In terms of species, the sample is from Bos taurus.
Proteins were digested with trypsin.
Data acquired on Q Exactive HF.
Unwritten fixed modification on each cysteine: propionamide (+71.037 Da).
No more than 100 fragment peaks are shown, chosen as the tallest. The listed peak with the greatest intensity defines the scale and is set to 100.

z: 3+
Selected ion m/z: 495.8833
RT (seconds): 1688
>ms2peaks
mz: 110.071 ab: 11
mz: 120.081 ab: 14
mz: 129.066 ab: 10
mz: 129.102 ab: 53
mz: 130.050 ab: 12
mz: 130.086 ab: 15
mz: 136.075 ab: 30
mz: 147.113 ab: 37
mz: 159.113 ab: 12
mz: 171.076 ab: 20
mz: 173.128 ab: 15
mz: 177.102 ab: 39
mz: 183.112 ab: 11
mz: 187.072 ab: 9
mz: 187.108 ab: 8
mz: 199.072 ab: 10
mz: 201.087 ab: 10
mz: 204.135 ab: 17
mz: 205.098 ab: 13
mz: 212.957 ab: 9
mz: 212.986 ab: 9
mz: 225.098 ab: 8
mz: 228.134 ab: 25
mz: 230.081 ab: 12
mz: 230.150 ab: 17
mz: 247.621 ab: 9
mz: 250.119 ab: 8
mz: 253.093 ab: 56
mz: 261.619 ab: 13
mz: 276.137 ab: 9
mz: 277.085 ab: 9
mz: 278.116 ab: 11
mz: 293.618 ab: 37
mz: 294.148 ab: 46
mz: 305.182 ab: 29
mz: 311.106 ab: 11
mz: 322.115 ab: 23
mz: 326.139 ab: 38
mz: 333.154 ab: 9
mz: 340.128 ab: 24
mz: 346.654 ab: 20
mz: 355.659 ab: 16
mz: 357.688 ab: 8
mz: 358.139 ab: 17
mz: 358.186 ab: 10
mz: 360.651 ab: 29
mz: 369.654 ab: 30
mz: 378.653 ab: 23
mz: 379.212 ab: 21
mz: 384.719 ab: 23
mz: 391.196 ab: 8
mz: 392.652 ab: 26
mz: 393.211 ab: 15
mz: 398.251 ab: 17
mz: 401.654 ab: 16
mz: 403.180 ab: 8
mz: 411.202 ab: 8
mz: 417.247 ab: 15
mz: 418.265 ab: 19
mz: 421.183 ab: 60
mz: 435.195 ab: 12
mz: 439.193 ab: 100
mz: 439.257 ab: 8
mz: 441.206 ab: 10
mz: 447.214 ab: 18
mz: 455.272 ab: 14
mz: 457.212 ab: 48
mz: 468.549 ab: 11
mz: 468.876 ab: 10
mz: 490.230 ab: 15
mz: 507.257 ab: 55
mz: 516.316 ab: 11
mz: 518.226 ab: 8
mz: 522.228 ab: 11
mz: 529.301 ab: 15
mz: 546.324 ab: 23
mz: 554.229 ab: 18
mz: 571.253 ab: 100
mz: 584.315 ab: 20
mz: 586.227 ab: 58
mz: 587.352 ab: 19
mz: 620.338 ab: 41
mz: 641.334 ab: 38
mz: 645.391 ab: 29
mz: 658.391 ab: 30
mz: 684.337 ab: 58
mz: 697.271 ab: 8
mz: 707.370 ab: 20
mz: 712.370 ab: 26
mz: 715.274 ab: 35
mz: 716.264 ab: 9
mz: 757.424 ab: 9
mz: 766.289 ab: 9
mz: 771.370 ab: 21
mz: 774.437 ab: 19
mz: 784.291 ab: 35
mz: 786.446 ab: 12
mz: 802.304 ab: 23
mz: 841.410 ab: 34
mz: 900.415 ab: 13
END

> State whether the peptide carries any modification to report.
Yes, list oxidation on M5 and oxidation on M11.

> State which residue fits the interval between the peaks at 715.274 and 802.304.
The gap equals 87.030 and corresponds to serine (S), which has a residue mass of 87.032.

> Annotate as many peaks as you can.
147.113 -> y1 +K, 294.148 -> y2 +M(+15.99), 457.212 -> y3 +Y, 571.253 -> y4 +N, 684.337 -> y5 +L, 771.370 -> y6 +S, 900.415 -> y7 +E, 253.093 -> b2 +DH, 340.128 -> b3 +S, 439.193 -> b4 +V, 586.227 -> b5 +M(+15.99), 293.618 -> b5 2+, 715.274 -> b6 +E, 358.139 -> b6 2+, 802.304 -> b7 +S, 401.654 -> b7 2+, 129.102 -> y1-H2O, 130.086 -> y1-NH3, 230.150 -> y2-CH4SO, 276.137 -> y2-H2O, 393.211 -> y3-CH4SO, 507.257 -> y4-CH4SO, 554.229 -> y4-NH3, 620.338 -> y5-CH4SO, 707.370 -> y6-CH4SO, 322.115 -> b3-H2O, 421.183 -> b4-H2O, 522.228 -> b5-CH4SO, 784.291 -> b7-H2O, 392.652 -> b7-H2O 2+, 225.098 -> a2, 159.113 -> internal SV-CO, 187.108 -> internal SV, 228.134 -> internal LN, 250.119 -> internal NY-CO, 277.085 -> internal M(+15.99)E, 278.116 -> internal NY, 311.106 -> internal YM(+15.99), 391.196 -> internal LNY, 110.071 -> immonium H, 136.075 -> immonium Y

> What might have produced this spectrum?
DHSVM(+15.99)ESLNYM(+15.99)K 99%
Probable second peptide in the scan: RLQGEGAEVQLTGK (3+, m/z 495.94): 204.135 -> y2, 305.182 -> y3, 398.251 -> b3, 418.265 -> y4, 455.272 -> b4, 546.324 -> y5, 584.315 -> b5, 641.334 -> b6, 645.391 -> y6, 712.370 -> b7, 774.437 -> y7, 841.410 -> b8